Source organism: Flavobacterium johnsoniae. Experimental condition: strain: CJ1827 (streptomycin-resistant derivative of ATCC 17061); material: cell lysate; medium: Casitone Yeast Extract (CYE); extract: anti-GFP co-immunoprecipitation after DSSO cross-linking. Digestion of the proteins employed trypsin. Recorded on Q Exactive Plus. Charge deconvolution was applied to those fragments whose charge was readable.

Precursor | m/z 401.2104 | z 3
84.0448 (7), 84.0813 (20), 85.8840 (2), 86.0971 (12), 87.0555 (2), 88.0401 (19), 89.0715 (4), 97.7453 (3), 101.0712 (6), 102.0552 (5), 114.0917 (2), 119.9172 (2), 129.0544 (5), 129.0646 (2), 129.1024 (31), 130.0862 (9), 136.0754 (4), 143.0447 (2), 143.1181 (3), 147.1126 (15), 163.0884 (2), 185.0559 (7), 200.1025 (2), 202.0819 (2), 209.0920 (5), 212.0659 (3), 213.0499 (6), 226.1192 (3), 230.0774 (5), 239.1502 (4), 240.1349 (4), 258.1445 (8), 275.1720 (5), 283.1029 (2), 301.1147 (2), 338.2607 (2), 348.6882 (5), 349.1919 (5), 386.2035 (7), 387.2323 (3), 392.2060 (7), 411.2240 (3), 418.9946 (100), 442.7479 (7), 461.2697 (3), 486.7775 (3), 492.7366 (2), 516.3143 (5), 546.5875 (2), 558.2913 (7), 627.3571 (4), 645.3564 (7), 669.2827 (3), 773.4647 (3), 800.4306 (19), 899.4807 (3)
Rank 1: DNAQKELQQK - 99%
Formula: C49H84N16O19
Calculated mass: 1200.6099 Da
Precursor error: -0.4 ppm
Share of listed intensity explained: 47%
Backbone bonds with an ion: 7 of 9
Residues the ladder does not order: D1-N2, L7-Q8
Peak annotations: 147.1126 is y1, 275.1720 is y2, 516.3143 is y4, 645.3564 is y5, 387.2323 is y6^2, 486.7775 is y8^2, 230.0774 is b2, 301.1147 is b3, 129.1024 is y1-18, 130.0862 is y1-17, 258.1445 is y2-17, 386.2035 is y3-17, 442.7479 is y7-17^2, 212.0659 is b2-18, 213.0499 is b2-17, 283.1029 is b3-18, 669.2827 is b6-17, 88.0401 is a1, 202.0819 is a2, 84.0448 is imm E-18, 84.0813 is imm K-17, 86.0971 is imm L/I, 87.0555 is imm N, 101.0712 is imm Q, 102.0552 is imm E